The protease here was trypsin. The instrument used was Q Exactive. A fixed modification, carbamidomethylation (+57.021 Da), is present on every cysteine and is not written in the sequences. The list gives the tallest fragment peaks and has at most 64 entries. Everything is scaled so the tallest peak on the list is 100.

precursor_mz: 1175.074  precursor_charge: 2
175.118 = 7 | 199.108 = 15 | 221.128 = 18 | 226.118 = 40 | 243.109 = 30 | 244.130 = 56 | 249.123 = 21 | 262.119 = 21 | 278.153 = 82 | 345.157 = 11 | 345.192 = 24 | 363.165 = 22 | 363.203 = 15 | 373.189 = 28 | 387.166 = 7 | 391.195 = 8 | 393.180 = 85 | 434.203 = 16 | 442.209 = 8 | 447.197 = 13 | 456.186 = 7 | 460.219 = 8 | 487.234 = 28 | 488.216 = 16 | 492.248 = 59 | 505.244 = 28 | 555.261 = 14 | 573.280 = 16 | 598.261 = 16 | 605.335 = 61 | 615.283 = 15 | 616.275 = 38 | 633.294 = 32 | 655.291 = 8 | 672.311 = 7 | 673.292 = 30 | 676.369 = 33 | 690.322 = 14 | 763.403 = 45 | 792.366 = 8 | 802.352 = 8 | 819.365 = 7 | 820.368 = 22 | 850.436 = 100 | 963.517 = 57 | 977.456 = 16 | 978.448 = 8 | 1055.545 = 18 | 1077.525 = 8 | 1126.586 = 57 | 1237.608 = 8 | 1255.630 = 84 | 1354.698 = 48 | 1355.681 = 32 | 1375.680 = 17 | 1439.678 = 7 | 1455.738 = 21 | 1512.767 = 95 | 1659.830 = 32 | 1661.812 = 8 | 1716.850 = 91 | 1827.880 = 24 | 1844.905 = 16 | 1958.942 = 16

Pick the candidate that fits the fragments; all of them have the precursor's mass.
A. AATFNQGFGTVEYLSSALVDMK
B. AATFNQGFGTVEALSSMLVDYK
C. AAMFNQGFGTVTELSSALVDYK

A fits best. For the b and y ions, the match counts are 22 for A, 15 for B and 0 for C.

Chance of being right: 99%
Assignments:
221.128,int TF-CO
226.118,b3-H2O
243.109,int NQ
244.130,b3
249.123,int TF
262.119,int FN
278.153,y2
345.157,int TFN-H2O
363.165,int TFN
363.203,a4
373.189,b4-H2O
391.195,b4
393.180,y3
434.203,int ATFN
447.197,int FNQG
487.234,b5-H2O
488.216,b5-NH3
492.248,y4
505.244,b5
605.335,y5
615.283,b6-H2O
616.275,b6-NH3
633.294,b6
672.311,b7-H2O
673.292,b7-NH3
676.369,y6
690.322,b7
763.403,y7
820.368,b8-NH3
850.436,y8
963.517,y9
977.456,b10-H2O
1126.586,y10
1237.608,y11-H2O
1255.630,y11
1354.698,y12
1455.738,y13
1512.767,y14
1659.830,y15
1716.850,y16
1827.880,y17-NH3
1844.905,y17
1958.942,y18